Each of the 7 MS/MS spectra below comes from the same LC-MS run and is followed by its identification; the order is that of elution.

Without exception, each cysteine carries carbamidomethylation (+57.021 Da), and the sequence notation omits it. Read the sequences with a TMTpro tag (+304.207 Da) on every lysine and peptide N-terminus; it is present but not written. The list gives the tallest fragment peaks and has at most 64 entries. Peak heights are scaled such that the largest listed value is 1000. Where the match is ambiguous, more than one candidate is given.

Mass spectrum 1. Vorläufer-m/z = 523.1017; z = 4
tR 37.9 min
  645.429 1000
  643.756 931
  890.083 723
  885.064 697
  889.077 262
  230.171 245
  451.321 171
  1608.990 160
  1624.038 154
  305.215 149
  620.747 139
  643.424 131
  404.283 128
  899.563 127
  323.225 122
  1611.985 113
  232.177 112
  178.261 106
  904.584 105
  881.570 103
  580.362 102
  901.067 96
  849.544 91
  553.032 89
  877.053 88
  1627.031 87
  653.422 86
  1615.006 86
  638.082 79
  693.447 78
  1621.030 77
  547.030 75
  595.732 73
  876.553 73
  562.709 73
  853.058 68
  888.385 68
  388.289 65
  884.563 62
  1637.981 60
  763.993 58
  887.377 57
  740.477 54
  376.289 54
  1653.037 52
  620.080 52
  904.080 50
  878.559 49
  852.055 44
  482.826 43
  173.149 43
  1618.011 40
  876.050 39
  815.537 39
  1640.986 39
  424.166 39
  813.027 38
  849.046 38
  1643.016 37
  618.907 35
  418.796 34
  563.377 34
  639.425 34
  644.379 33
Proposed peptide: VKQKLEK (confidence 0.90)
Interpreted peaks: 305.22 cleaved tag, 376.29 a1, 404.28 b1, 418.80 b2(2+), 451.32 y1, 482.83 b3(2+), 547.03 b6(3+), 562.71 y6(3+), 563.38 y4(2+), 580.36 y2, 693.45 y3

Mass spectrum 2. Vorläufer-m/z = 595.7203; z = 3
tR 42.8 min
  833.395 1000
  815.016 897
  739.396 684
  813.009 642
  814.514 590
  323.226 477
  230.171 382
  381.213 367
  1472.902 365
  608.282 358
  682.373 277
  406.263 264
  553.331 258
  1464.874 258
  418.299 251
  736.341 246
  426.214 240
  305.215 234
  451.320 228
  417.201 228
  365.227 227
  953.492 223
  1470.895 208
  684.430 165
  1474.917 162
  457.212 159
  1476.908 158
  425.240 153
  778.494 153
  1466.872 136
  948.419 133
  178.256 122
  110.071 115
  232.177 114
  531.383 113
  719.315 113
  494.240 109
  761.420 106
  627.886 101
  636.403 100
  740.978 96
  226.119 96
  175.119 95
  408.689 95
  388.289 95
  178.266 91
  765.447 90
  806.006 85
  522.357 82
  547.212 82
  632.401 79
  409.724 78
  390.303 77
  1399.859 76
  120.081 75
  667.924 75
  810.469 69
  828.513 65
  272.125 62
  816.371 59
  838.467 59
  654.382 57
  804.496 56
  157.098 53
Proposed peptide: LLGKENAK (confidence 0.90)
Interpreted peaks: 305.22 cleaved tag, 390.30 a1, 418.30 b1, 451.32 y1, 522.36 y2, 531.38 b2, 627.89 y6(2+), 632.40 b6(2+), 636.40 y3, 667.92 b7(2+), 684.43 y7(2+), 765.45 y4
Further peaks fit a co-eluting peptide: TFEGVDPQNTSMR [z=3] - 175.12 y1, 494.24 y4, 553.33 b2, 608.28 y5, 682.37 b3, 736.34 y6, 739.40 b4, 833.40 y7, 838.47 b5, 948.42 y8, 953.49 b6

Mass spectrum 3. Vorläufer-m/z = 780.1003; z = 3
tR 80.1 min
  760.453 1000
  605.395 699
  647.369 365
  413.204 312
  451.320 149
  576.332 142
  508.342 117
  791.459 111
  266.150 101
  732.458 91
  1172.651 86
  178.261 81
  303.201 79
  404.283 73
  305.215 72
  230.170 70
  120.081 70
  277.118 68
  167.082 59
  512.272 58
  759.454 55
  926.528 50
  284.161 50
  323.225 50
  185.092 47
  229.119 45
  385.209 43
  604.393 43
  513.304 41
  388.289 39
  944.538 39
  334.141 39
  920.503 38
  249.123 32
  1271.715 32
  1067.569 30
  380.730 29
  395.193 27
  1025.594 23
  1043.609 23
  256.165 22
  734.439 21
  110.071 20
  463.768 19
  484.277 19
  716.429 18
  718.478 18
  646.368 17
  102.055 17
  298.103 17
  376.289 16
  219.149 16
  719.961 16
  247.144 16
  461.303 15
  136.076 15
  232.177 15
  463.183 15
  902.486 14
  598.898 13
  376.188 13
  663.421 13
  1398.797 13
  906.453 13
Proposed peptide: VGDAIPSVEVFEGEPGK (confidence 0.99)
Interpreted peaks: 102.06 immonium E, 120.08 immonium F, 167.08 PS-H2O internal, 185.09 PS internal, 219.15 VF-CO internal, 229.12 VE internal, 247.14 VF internal, 249.12 FE-CO internal, 266.15 PSV-H2O internal, 277.12 FE internal, 284.16 PSV internal, 303.20 y3(2+), 305.22 cleaved tag, 334.14 FEG internal, 376.19 EVF internal, 376.29 a1, 404.28 b1, 413.20 PSVE internal, 451.32 y1, 461.30 b2, 463.18 FEGE internal, 508.34 y2, 512.27 PSVEV internal, 576.33 b3, 605.40 y3, 647.37 b4, 716.43 y4-H2O, 732.46 a5, 734.44 y4, 760.45 b5, 791.46 y5, 902.49 y6-H2O, 920.50 y6, 926.53 b7-H2O, 944.54 b7, 1025.59 b8-H2O, 1043.61 b8, 1067.57 y7, 1172.65 b9, 1271.72 b10

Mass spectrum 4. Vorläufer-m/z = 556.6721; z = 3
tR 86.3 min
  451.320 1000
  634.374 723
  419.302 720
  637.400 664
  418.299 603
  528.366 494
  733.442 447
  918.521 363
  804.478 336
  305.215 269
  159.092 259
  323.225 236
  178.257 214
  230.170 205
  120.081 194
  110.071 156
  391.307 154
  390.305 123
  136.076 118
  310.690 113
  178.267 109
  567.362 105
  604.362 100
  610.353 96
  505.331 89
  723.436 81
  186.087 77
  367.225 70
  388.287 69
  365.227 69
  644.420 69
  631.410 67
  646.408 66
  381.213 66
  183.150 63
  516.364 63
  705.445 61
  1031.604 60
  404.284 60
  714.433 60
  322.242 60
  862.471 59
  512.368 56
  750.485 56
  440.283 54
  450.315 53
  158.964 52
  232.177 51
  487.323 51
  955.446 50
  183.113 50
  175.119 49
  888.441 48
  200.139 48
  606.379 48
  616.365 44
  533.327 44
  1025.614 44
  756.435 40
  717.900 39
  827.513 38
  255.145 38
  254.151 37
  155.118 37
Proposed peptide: LSEVANLWK (confidence 0.99)
Interpreted peaks: 159.09 immonium W, 186.09 AN internal, 305.22 cleaved tag, 310.69 y2-NH3(2+), 390.31 a1, 418.30 b1, 451.32 y1, 487.32 b2-H2O, 505.33 b2, 606.38 a3, 616.37 b3-H2O, 634.37 b3, 637.40 y2, 705.45 a4, 733.44 b4, 750.49 y3, 804.48 b5, 918.52 b6, 1031.60 b7
Further peaks fit a co-eluting peptide: VLQPTIFPVVPR [z=3] - 175.12 y1, 567.36 y5, 714.43 y6, 827.51 y7, 1025.61 y9

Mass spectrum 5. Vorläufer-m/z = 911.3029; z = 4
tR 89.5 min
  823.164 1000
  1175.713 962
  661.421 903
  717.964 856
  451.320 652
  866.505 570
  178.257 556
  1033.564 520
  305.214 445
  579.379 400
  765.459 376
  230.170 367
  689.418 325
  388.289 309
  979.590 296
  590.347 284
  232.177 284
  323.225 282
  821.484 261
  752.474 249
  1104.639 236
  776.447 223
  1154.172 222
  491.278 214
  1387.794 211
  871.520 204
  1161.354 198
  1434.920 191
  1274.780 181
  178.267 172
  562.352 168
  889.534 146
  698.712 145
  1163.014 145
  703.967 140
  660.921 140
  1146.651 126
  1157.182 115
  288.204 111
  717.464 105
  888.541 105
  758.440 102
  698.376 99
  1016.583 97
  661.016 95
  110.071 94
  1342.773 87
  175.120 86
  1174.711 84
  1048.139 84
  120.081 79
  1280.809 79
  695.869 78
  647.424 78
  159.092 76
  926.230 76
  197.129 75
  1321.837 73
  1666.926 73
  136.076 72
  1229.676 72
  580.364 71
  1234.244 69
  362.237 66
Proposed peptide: GEVVSIKIPFSGKPDPVITWQK (confidence 0.99)
Interpreted peaks: 120.08 immonium F, 159.09 immonium W, 197.13 PV internal, 305.21 cleaved tag, 362.24 b1, 451.32 y1, 491.28 b2, 562.35 a3, 579.38 y2, 590.35 b3, 661.42 b7(2+), 689.42 b4, 717.96 b8(2+), 752.47 b13(3+), 758.44 b5-H2O, 765.46 y3, 776.45 b5, 821.48 PFSGK internal, 823.16 b15(3+), 866.51 y4, 871.52 b6-H2O, 888.54 b17(3+), 889.53 b6, 926.23 b18(3+), 979.59 y5, 1104.64 y14(2+), 1175.71 y7, 1234.24 b15(2+), 1321.84 b7, 1387.79 y9, 1434.92 b8

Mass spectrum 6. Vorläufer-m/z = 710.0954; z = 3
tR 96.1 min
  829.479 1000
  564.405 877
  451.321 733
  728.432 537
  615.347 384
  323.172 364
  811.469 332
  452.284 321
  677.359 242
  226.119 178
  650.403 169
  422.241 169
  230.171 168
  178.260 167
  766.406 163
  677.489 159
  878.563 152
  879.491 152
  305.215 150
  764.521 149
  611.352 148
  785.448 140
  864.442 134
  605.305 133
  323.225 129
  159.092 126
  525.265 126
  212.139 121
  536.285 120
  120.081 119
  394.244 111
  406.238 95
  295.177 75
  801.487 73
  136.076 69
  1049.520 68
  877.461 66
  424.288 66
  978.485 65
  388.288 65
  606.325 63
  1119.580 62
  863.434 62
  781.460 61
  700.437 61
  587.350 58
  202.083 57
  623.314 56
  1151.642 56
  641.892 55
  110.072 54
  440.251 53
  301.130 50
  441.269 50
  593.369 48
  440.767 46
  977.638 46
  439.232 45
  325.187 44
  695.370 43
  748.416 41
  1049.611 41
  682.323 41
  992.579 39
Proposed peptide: FYLTPPQVNSILK (confidence 0.99)
Interpreted peaks: 120.08 immonium F, 136.08 immonium Y, 202.08 NS internal, 226.12 PQ internal, 305.22 cleaved tag, 323.17 PPQ internal, 325.19 PQV internal, 422.24 PPQV internal, 424.29 a1, 439.23 PQVN internal, 451.32 y1, 452.28 b1, 536.29 PPQVN internal, 564.41 y2, 587.35 a2, 593.37 y8-NH3(2+), 615.35 b2, 623.31 PPQVNS internal, 641.89 y9-NH3(2+), 650.40 y9(2+), 677.49 y3, 700.44 a3, 728.43 b3, 764.52 y4, 801.49 a4, 811.47 b4-H2O, 829.48 b4, 878.56 y5, 977.64 y6, 1151.64 b7

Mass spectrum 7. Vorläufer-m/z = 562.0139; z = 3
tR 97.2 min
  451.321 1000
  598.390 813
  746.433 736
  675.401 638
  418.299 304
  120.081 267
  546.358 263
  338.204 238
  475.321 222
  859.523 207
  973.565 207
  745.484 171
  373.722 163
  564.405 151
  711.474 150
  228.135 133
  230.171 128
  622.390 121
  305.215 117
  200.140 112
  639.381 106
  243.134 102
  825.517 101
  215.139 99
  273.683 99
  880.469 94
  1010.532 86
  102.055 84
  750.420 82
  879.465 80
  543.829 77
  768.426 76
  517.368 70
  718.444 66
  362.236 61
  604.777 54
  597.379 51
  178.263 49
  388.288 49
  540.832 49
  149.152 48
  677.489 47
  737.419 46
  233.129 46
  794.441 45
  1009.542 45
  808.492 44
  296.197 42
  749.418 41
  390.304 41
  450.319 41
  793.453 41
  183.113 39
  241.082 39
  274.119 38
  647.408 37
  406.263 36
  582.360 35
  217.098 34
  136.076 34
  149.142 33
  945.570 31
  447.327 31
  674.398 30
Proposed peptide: LQEALNLFK (confidence 0.99)
Interpreted peaks: 102.06 immonium E, 120.08 immonium F, 200.14 LN-CO internal, 228.14 LN internal, 305.22 cleaved tag, 390.30 a1, 418.30 b1, 451.32 y1, 546.36 b2, 598.39 y2, 647.41 a3, 675.40 b3, 711.47 y3, 718.44 a4, 746.43 b4, 808.49 y4-NH3, 825.52 y4, 859.52 b5, 945.57 a6, 973.57 b6

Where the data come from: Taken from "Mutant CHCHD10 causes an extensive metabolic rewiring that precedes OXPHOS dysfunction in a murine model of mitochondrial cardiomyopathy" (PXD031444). Source organism: Mus musculus. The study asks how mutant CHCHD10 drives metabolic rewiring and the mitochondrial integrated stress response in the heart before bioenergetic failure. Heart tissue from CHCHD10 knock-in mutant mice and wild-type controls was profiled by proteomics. Sample details: material: heart. The proteins underwent trypsin digestion. Spectra were acquired by HCD fragmentation; the instrument was Orbitrap Fusion Lumos.